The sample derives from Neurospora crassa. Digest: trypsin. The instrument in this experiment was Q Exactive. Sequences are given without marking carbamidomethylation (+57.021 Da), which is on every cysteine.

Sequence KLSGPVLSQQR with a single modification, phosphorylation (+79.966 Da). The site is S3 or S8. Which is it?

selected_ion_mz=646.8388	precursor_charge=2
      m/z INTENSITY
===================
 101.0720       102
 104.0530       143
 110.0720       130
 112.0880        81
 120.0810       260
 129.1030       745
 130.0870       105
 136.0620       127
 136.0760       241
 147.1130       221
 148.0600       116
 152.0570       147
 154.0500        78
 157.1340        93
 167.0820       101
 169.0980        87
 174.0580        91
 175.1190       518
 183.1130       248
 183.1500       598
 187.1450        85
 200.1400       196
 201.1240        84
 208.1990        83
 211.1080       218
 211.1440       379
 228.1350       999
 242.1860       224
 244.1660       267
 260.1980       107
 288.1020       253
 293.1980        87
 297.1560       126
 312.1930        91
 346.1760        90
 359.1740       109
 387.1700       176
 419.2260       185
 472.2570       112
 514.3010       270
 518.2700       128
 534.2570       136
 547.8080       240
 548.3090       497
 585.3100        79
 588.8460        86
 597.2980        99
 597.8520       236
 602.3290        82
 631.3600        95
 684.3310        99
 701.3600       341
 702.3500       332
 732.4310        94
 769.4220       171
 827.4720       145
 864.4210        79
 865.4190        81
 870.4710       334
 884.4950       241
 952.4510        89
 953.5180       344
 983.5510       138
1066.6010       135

For y4 at 518.2700, y7 at 827.4720 and y8 at 884.4950, S3 gives a match and placement on S8 gives none. The modified residue is S3: KLS(ph)GPVLSQQR.

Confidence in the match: high, 99%
Marked peaks: 175.12 [y1], 518.27 [y4], 631.36 [y5], 827.47 [y7], 884.50 [y8], 242.19 [b2], 953.52 [y9-H3PO4], 1066.60 [y10-H3PO4], 597.85 [precursor-H3PO4++], 101.07 [imm Q], 112.09 [imm R-NH3]